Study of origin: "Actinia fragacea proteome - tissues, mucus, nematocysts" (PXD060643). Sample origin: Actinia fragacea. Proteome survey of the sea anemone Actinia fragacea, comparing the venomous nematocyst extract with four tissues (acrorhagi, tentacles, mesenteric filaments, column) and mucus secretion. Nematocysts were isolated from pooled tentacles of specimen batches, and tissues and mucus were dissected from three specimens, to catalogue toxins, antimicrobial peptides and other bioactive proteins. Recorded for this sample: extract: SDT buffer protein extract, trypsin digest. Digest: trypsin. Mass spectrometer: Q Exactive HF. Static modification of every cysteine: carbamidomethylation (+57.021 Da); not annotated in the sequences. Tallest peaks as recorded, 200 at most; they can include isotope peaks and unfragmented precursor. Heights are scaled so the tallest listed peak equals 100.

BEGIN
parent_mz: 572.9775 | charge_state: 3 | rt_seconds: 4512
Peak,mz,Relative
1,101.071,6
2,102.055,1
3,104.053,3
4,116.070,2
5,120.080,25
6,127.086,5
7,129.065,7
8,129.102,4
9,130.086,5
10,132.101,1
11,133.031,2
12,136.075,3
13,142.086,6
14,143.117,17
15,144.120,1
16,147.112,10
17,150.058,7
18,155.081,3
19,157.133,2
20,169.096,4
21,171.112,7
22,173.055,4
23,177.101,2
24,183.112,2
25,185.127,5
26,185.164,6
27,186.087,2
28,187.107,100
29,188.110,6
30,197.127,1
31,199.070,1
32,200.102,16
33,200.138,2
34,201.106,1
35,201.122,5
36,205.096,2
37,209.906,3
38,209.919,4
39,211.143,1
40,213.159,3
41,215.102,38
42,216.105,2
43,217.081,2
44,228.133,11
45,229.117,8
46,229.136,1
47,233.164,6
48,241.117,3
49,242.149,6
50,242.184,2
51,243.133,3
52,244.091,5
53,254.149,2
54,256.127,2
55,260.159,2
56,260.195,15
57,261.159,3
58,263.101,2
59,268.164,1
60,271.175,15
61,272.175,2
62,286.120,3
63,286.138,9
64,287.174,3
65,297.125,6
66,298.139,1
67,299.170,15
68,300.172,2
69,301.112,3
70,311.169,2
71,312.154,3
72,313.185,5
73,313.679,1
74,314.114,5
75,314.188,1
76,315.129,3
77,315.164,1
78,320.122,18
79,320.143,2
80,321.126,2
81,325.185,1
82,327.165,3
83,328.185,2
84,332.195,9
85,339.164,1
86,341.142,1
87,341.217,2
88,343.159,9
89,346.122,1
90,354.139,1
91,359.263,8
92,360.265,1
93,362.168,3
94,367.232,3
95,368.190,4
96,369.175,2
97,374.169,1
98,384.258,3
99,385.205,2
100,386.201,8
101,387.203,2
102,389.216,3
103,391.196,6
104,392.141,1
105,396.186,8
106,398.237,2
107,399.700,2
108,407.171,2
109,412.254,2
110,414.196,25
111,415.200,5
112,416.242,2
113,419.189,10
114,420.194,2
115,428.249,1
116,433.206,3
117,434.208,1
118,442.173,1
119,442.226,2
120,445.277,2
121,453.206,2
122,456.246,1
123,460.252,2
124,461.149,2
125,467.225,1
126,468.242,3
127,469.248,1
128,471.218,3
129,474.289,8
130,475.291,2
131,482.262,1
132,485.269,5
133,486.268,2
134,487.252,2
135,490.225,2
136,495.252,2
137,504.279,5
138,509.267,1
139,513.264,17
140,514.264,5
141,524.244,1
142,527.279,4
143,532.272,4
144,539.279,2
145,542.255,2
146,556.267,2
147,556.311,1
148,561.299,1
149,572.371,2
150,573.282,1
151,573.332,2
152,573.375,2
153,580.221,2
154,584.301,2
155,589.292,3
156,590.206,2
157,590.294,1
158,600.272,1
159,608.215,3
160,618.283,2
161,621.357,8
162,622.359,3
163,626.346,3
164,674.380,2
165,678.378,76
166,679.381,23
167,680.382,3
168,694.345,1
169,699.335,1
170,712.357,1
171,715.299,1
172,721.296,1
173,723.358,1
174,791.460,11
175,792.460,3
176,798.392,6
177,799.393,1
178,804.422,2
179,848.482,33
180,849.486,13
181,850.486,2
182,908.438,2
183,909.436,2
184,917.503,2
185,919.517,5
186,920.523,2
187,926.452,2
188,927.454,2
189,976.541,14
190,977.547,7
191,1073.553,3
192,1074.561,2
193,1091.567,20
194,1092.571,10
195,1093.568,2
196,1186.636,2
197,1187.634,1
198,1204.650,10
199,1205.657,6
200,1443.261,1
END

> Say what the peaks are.
147.11  y1 +K
260.20  y2 +L
359.26  y3 +V
474.29  y4 +D
621.36  y5 +F
678.38  y6 +G
791.46  y7 +L
848.48  y8 +G
919.52  y9 +A
976.54  y10 +G
1091.57  y11 +D
1204.65  y12 +I
215.10  b2 +DV
286.14  b3 +A
343.16  b4 +G
414.20  b5 +A
513.26  b6 +V
626.35  b7 +I
798.39  b9 +DG
926.45  b11 +AG
129.10  y1-H2O
130.09  y1-NH3
242.18  y2-H2O
1073.55  y11-H2O
1186.64  y12-H2O
396.19  b5-H2O
495.25  b6-H2O
723.36  b8-H2O
908.44  b11-H2O
187.11  a2
315.16  a4
386.20  a5
485.27  a6
101.07  int(AG-CO)
129.07  int(AG)
143.12  int(VA-CO)
171.11  int(VA)
173.06  int(DG)
177.10  int(GF-CO)
185.16  int(VI-CO)
186.09  int(GAG)
200.10  int(AGA)
201.12  int(ID-CO)
205.10  int(GF)
213.16  int(VI)
228.13  int(VAG)
229.12  int(ID)
242.15  int(AGL)
244.09  int(DGA)
263.10  int(FD)
299.17  int(VAGA)
301.11  int(DGAG)
320.12  int(GFD)
328.19  int(VID)
341.22  int(GAVI)
362.17  int(FDV)
385.21  int(VIDG)
419.19  int(GFDV)
433.21  int(LGFD)
120.08  imm(F)
144.12  int(VA-CO) isotope
188.11  a2 isotope
201.11  int(AGA) isotope
216.11  b2 isotope
229.14  int(VAG) isotope
300.17  int(VAGA) isotope
321.13  int(GFD) isotope
360.27  y3 isotope
387.20  a5 isotope
415.20  b5 isotope
420.19  int(GFDV) isotope
434.21  int(LGFD) isotope
475.29  y4 isotope
486.27  a6 isotope
514.26  b6 isotope
622.36  y5 isotope
679.38  y6 isotope
680.38  y6 2nd isotope
792.46  y7 isotope
799.39  b9 isotope
849.49  y8 isotope
850.49  y8 2nd isotope
909.44  b11-H2O isotope
920.52  y9 isotope
927.45  b11 isotope
977.55  y10 isotope
1074.56  y11-H2O isotope
1092.57  y11 isotope
1093.57  y11 2nd isotope
1187.63  y12-H2O isotope
1205.66  y12 isotope

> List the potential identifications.
DVAGAVIDGAGLGFDVLK
Chance of being right: 99%